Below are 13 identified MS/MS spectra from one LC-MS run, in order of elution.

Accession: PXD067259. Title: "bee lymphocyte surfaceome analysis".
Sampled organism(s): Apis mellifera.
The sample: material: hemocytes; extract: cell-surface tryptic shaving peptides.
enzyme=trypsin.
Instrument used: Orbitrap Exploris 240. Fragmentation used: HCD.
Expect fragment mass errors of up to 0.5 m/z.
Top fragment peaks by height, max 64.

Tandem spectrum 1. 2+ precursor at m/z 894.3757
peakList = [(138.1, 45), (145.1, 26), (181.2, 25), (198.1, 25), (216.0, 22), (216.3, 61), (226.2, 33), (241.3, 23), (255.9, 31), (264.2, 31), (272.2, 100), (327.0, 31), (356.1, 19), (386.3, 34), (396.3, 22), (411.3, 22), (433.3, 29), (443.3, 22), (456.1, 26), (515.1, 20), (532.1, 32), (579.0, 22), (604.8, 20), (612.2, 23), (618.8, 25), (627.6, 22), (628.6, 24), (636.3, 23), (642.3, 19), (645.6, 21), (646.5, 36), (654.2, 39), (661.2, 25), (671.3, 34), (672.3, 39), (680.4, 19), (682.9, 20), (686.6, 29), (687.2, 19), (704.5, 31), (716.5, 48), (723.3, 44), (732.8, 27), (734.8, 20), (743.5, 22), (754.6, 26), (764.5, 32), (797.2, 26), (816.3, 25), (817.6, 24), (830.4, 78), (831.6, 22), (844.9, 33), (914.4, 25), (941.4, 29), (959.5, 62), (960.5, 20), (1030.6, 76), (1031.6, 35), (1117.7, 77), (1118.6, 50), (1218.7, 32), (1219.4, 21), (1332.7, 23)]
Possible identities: {"[Gln->pyro-Glu]-QESQNTSAENSNENPR": "99%"}
Molecular formula: C68H106N24O33; Monoisotopic mass: 1786.7354 Da; Bond coverage: 11 of 15; Protein match: Hrp65 protein isoform X1 (726178, A0A7M7M5V9); Order taken from the database: Q1-E2, S3-Q4, S11-N12, P15-R16
Labelled peaks:
  272.2 y2
  386.3 y3
  515.1 y4
  716.5 y6
  830.4 y7
  959.5 y8
  1030.6 y9
  1117.7 y10
  1218.7 y11
  1332.7 y12
  241.3 b2
  456.1 b4
  671.3 b6
  612.2 y5-NH3
  654.2 b6-NH3
  941.4 b9-NH3 or y8-H2O
  831.6 y7 13C
  960.5 y8 13C
  1031.6 y9 13C
  1118.6 y10 13C

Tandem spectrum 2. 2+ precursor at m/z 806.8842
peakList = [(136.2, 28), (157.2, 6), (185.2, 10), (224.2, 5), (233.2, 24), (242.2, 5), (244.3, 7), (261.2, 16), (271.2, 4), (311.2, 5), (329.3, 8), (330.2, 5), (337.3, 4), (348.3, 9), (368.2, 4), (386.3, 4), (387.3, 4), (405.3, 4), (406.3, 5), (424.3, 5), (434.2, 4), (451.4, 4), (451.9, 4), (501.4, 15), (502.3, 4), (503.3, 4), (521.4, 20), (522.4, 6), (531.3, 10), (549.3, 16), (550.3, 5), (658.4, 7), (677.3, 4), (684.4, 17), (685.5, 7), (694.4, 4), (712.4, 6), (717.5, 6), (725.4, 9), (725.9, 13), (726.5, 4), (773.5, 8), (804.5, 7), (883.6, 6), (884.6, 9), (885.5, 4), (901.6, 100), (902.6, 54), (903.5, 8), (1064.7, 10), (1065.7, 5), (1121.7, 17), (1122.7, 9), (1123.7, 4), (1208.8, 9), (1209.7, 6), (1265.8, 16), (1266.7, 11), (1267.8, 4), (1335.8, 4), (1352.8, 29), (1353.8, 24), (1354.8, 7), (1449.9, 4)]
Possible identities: {"YPSGSGYPSSETRPK": "99%"}
Molecular formula: C70H105N19O25; Monoisotopic mass: 1611.7529 Da; Bond coverage: 10 of 14; Protein match: Collagen alpha-1(IV) chain isoform X1 (LOC725926, A0A7M7G9D4); Order taken from the database: Y1-P2, S10-E11, T12-R13, P14-K15
Labelled peaks:
  244.3 y2
  501.4 y4
  717.5 y6
  804.5 y7
  901.6 y8
  451.4 y8 2+
  1064.7 y9
  1121.7 y10
  1208.8 y11
  1265.8 y12
  1352.8 y13
  261.2 b2
  348.3 b3
  405.3 b4
  549.3 b6
  712.4 b7
  883.6 y8-H2O
  884.6 y8-NH3
  1335.8 y13-NH3
  531.3 b6-H2O
  694.4 b7-H2O
  233.2 a2
  521.4 a6
  684.4 a7
  502.3 y4 13C
  550.3 b6 13C
  885.5 y8-NH3 13C
  902.6 y8 13C
  1065.7 y9 13C
  1122.7 y10 13C
  1209.7 y11 13C
  1266.7 y12 13C
  1353.8 y13 13C

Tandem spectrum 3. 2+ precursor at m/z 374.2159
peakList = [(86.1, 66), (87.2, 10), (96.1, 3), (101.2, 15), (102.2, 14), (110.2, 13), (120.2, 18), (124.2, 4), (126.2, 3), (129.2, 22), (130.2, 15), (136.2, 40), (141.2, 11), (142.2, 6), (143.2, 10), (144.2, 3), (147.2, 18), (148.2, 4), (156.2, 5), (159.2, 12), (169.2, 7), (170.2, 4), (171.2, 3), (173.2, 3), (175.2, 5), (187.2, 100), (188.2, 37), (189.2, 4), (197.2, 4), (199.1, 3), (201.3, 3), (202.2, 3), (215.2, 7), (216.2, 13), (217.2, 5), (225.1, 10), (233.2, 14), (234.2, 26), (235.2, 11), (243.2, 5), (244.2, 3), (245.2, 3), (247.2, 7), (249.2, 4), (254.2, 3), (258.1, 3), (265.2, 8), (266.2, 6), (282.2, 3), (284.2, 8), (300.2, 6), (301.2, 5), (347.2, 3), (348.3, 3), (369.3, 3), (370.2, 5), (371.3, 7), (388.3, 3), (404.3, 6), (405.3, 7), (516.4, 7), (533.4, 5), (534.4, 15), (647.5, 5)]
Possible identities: {"TLEGLSK": "99%"}
Molecular formula: C32H58N8O12; Monoisotopic mass: 746.4174 Da; Bond coverage: 5 of 6; Protein match: Protein disulfide-isomerase (LOC551435, A0A7M7SQD3); Order taken from the database: T1-L2
Labelled peaks:
  147.2 y1
  234.2 y2
  347.2 y3
  404.3 y4
  533.4 y5
  215.2 b2
  129.2 y1-H2O
  216.2 y2-H2O
  197.2 b2-H2O
  187.2 a2
  86.1 imm L/I

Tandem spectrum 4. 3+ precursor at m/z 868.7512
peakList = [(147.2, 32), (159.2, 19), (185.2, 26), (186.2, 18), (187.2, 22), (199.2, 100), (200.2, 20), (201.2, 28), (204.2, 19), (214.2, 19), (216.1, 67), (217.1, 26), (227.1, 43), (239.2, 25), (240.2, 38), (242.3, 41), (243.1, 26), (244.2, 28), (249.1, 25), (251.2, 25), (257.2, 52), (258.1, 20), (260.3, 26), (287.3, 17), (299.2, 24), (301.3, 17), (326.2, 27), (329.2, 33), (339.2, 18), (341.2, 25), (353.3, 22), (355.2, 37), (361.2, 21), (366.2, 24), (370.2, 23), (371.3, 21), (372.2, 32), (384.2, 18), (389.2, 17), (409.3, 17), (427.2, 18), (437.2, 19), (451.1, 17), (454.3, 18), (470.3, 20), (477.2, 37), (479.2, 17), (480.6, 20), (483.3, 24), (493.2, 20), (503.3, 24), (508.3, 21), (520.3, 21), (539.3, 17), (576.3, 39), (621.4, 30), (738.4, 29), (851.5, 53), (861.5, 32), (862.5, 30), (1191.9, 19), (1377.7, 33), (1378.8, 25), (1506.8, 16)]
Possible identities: {"LIQQLTGQSEEGESQDSNRDELK": "90%"}
Molecular formula: C105H174N32O45; Monoisotopic mass: 2603.2311 Da; Bond coverage: 9 of 22; Protein match: Zinc finger protein 543 isoform X1 (725515, A0A7M7GRT4); Order taken from the database: L5-E10, G12-D16, S17-D20
Labelled peaks:
  147.2 y1
  260.3 y2
  389.2 y3
  861.5 y7
  1377.7 y12
  1506.8 y13
  503.3 y13 3+
  227.1 b2
  355.2 b3
  483.3 b4
  242.3 y2-H2O
  199.2 a2
  1378.8 y12 13C

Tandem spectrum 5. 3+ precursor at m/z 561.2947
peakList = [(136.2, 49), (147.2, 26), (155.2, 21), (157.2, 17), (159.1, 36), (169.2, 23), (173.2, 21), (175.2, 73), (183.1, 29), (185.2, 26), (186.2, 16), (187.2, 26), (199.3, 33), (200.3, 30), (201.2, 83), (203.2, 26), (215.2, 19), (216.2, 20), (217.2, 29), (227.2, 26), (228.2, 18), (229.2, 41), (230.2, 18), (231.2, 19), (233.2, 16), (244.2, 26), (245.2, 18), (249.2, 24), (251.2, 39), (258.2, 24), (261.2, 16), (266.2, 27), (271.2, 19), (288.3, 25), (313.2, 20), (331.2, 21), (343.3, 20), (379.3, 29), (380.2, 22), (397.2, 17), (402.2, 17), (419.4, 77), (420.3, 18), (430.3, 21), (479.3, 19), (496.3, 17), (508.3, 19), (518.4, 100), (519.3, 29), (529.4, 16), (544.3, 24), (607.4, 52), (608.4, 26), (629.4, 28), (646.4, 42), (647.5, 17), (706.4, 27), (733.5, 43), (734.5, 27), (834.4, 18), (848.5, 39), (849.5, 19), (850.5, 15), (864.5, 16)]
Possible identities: {"VELHQVQDSQVMIR": "99%"}
Molecular formula: C71H120N22O23S; Monoisotopic mass: 1680.8617 Da; Bond coverage: 11 of 13; Protein match: ER membrane protein complex subunit 3 (551505, A0A7M7RC33); Order taken from the database: V1-E2, L3-H4
Labelled peaks:
  175.2 y1
  288.3 y2
  419.4 y3
  518.4 y4
  646.4 y5
  733.5 y6
  848.5 y7
  229.2 b2
  479.3 b4
  607.4 b5
  706.4 b6
  834.4 b7
  157.2 y1-H2O
  271.2 y2-NH3
  402.2 y3-NH3
  629.4 y5-NH3
  201.2 a2
  420.3 y3 13C
  519.3 y4 13C
  608.4 b5 13C
  647.5 y5 13C
  734.5 y6 13C
  849.5 y7 13C

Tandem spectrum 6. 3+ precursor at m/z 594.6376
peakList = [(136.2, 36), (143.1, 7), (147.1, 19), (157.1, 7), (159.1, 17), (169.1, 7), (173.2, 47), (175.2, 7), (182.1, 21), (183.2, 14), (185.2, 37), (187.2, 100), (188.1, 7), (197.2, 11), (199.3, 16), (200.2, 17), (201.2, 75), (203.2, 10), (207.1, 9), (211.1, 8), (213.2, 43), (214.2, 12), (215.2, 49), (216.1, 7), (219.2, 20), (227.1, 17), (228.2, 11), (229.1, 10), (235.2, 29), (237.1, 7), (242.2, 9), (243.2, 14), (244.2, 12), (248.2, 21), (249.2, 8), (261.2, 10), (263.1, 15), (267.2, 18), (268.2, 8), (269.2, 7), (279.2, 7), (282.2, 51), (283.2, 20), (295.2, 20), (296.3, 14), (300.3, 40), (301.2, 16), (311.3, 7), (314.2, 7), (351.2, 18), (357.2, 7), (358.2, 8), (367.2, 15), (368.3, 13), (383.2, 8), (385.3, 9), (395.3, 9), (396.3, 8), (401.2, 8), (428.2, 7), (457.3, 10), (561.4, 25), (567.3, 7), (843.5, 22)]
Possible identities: {"TIVYMEDQLKPTDTK": "90%"}
Molecular formula: C78H128N18O27S; Monoisotopic mass: 1780.8917 Da; Bond coverage: 5 of 14; Protein match: long-chain-fatty-acid--CoA ligase (409515, A0A7M7GPZ1); Order taken from the database: T1-I2, Y4-K10, P11-D13
Labelled peaks:
  147.1 y1
  248.2 y2
  561.4 y5
  215.2 b2
  314.2 b3
  197.2 b2-H2O
  187.2 a2
  136.2 imm Y

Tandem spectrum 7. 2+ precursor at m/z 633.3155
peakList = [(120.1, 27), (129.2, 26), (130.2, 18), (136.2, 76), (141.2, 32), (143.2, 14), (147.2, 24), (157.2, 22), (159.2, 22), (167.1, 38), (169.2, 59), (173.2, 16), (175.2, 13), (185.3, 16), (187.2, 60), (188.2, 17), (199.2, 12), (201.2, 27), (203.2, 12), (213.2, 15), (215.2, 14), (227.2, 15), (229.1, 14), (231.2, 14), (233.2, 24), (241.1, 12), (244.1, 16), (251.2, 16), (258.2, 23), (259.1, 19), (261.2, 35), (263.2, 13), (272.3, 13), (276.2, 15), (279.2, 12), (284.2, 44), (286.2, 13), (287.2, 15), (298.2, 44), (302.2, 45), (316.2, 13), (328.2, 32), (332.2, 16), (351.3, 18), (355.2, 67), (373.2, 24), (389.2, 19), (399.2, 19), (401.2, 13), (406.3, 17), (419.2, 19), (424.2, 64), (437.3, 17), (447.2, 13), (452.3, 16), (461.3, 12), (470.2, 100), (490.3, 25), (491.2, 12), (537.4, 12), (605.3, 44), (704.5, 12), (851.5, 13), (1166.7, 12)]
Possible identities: {"VGEEFDVTIEK": "90%"}
Molecular formula: C56H88N12O21; Monoisotopic mass: 1264.6187 Da; Bond coverage: 9 of 10; Protein match: Pyruvate carboxylase (412876, A0A7M7H120); Order taken from the database: D6-V7
Labelled peaks:
  147.2 y1
  276.2 y2
  389.2 y3
  490.3 y4
  704.5 y6
  851.5 y7
  1166.7 y10
  157.2 b2
  286.2 b3
  129.2 a2 or y1-H2O
  258.2 a3 or y2-H2O
  120.1 imm F

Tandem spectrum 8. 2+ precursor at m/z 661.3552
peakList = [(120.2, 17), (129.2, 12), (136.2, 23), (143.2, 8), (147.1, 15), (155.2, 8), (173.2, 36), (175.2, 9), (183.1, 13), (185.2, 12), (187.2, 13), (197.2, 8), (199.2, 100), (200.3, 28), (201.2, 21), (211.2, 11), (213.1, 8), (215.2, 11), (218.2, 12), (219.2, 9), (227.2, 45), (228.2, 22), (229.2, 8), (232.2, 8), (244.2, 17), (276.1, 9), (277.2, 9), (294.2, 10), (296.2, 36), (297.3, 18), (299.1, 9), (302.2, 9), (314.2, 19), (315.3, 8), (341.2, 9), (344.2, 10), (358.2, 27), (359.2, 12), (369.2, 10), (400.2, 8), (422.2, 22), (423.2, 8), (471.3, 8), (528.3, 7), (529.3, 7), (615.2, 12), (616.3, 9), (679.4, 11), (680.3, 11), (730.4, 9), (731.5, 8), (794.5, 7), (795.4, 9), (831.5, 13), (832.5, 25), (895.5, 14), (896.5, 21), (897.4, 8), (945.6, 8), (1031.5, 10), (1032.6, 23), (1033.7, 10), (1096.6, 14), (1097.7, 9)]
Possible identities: {"ILSITDSGIGM[Oxidation]AK": "99%"}
Molecular formula: C56H100N14O20S; Monoisotopic mass: 1320.6959 Da; Bond coverage: 9 of 12; Protein match: Heat shock protein 83 (412150, A0A7M7R608); Order taken from the database: G8-I9, G10-M11
Labelled peaks:
  147.1 y1
  218.2 y2
  422.2 y4
  679.4 y7
  794.5 y8
  895.5 y9
  227.2 b2
  314.2 b3
  528.3 b5
  730.4 b7
  129.2 y1-H2O
  296.2 b3-H2O
  199.2 a2
  423.2 y4 13C

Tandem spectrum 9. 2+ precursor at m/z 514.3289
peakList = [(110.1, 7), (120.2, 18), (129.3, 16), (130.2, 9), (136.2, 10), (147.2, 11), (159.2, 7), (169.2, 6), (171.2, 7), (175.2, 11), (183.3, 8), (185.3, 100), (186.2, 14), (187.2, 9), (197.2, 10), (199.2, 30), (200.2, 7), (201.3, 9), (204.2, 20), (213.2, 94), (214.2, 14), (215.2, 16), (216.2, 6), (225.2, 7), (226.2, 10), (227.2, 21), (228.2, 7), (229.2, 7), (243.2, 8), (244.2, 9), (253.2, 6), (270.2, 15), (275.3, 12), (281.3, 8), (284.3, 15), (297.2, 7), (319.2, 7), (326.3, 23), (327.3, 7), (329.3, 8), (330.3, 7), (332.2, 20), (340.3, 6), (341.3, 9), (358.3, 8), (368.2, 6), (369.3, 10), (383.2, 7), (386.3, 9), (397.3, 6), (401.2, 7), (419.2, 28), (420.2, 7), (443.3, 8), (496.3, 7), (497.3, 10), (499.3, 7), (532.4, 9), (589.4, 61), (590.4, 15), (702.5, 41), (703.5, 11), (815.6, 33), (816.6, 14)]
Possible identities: {"VLLLGLSGAGK": "99%"}
Molecular formula: C47H86N12O13; Monoisotopic mass: 1026.6437 Da; Bond coverage: 9 of 10; Protein match: ADP-ribosylation factor-like protein 1 (726027, A0A7M7FZL8); Order taken from the database: V1-L2
Labelled peaks:
  147.2 y1
  204.2 y2
  275.3 y3
  332.2 y4
  419.2 y5
  532.4 y6
  589.4 y7
  702.5 y8
  815.6 y9
  213.2 b2
  326.3 b3
  496.3 b5
  401.2 y5-H2O
  185.3 a2
  420.2 y5 13C
  590.4 y7 13C
  703.5 y8 13C
  816.6 y9 13C

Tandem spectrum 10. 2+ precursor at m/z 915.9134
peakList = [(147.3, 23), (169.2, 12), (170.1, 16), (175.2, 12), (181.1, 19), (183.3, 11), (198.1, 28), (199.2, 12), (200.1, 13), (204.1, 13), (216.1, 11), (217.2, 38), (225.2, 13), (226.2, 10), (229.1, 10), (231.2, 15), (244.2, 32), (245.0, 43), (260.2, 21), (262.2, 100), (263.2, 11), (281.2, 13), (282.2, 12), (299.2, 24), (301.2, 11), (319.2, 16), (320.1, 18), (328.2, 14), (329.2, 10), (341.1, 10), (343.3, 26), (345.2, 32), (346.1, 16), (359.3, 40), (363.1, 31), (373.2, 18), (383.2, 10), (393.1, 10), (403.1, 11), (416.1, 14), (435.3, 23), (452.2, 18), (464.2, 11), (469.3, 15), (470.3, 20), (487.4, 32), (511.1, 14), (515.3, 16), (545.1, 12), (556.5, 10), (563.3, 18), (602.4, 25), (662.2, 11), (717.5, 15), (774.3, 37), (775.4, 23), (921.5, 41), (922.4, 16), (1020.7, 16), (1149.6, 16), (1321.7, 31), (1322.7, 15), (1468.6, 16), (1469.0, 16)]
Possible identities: {"M[Oxidation]NTFGDEVFGDDQVLK": "99%"}
Molecular formula: C79H119N19O29S; Monoisotopic mass: 1829.8142 Da; Bond coverage: 13 of 15; Protein match: Laminin subunit gamma-1 (LOC409474, A0A7M7MQZ9); Order taken from the database: M1-N2, G5-D6
Labelled peaks:
  147.3 y1
  260.2 y2
  359.3 y3
  487.4 y4
  602.4 y5
  717.5 y6
  774.3 y7
  921.5 y8
  1020.7 y9
  1149.6 y10
  1321.7 y12
  1468.6 y13
  262.2 b2
  363.1 b3
  469.3 y4-H2O
  470.3 y4-NH3
  244.2 b2-H2O
  245.0 b2-NH3
  345.2 b3-H2O
  775.4 y7 13C
  922.4 y8 13C
  1322.7 y12 13C

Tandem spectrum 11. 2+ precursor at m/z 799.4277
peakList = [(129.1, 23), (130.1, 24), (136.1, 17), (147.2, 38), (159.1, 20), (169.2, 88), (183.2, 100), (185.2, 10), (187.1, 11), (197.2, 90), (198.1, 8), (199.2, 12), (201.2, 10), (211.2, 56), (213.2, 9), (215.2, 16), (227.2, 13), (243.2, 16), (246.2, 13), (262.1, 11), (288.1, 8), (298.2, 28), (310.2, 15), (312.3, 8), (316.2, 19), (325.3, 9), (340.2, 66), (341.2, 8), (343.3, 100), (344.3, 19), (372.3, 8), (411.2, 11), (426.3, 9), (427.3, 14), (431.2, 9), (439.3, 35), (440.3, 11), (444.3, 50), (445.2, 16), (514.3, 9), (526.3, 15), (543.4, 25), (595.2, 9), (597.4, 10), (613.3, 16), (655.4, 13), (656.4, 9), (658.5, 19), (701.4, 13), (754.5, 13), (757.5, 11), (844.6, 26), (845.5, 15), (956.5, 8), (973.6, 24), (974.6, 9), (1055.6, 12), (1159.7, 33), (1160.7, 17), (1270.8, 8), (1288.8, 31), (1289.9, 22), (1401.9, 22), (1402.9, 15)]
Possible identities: {"VPIEWESVDVTPVK": "99%"}
Molecular formula: C74H116N16O23; Monoisotopic mass: 1596.8399 Da; Bond coverage: 12 of 13; Protein match: Isocitrate dehydrogenase [NAD] subunit, mitochondrial (409292, A0A7M7GW58); Order taken from the database: V1-P2
Labelled peaks:
  147.2 y1
  246.2 y2
  343.3 y3
  444.3 y4
  543.4 y5
  658.5 y6
  757.5 y7
  844.6 y8
  973.6 y9
  1159.7 y10
  1288.8 y11
  1401.9 y12
  701.4 y12 2+
  197.2 b2
  310.2 b3
  439.3 b4
  754.5 b6
  1055.6 b9
  129.1 y1-H2O
  130.1 y1-NH3
  325.3 y3-H2O
  427.3 y4-NH3
  526.3 y5-NH3
  1270.8 y11-H2O
  169.2 a2
  411.2 a4
  597.4 a5
  159.1 imm W
  440.3 b4 13C
  445.2 y4 13C
  845.5 y8 13C
  974.6 y9 13C
  1160.7 y10 13C
  1289.9 y11 13C
  1402.9 y12 13C

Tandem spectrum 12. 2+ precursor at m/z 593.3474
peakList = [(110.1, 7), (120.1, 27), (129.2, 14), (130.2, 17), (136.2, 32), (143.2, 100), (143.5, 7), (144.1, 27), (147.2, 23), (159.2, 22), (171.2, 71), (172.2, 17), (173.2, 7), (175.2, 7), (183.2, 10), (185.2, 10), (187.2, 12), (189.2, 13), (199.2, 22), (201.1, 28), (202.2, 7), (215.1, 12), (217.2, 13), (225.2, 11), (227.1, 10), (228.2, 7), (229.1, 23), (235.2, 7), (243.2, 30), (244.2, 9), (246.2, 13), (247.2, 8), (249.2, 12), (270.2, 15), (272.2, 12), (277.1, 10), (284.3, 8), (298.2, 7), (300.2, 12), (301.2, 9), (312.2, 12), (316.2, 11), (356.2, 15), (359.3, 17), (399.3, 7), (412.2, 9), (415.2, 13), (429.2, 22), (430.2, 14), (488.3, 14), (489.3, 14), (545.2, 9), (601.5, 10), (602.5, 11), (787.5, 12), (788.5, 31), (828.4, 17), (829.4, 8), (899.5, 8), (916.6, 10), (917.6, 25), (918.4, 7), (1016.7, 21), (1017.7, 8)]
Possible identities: {"AVVEWLEIVK": "99%"}
Molecular formula: C57H92N12O15; Monoisotopic mass: 1184.6805 Da; Bond coverage: 8 of 9; Protein match: Sister chromatid cohesion protein PDS5 homolog B-B isoform X1 (551462, A0A7M7GL74); Order taken from the database: A1-V2
Labelled peaks:
  147.2 y1
  246.2 y2
  359.3 y3
  488.3 y4
  601.5 y5
  787.5 y6
  916.6 y7
  171.2 b2
  270.2 b3
  399.3 b4
  129.2 y1-H2O
  229.1 y2-NH3
  899.5 y7-NH3
  143.2 a2
  159.2 imm W

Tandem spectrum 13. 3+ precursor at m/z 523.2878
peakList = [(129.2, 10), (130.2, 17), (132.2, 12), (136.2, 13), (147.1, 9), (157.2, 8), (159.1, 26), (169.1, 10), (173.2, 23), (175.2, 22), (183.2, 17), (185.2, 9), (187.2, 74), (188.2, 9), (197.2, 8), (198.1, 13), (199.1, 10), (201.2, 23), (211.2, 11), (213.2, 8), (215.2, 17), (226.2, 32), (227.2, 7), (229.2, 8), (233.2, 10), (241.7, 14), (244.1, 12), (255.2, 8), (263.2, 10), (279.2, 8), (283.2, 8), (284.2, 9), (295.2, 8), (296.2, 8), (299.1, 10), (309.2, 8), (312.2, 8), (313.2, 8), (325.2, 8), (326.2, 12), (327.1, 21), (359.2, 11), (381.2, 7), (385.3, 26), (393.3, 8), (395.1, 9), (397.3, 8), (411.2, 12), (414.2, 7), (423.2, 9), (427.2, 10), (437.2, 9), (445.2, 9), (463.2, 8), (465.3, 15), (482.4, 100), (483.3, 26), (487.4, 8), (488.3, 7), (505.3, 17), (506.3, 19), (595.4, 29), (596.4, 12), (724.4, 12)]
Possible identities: {"TISIADGWELPPLR": "90%"}
Molecular formula: C72H114N18O21; Monoisotopic mass: 1566.8406 Da; Bond coverage: 6 of 13; Protein match: PRA1 family protein (410130, A0A7M7GAF2); Order taken from the database: T1-I2, S3-W8, P12-L13
Labelled peaks:
  175.2 y1
  385.3 y3
  482.4 y4
  595.4 y5
  724.4 y6
  215.2 b2
  487.4 b9 2+
  157.2 y1-H2O
  465.3 y4-NH3
  197.2 b2-H2O
  284.2 b3-H2O
  397.3 b4-H2O
  187.2 a2
  159.1 imm W
  483.3 y4 13C
  596.4 y5 13C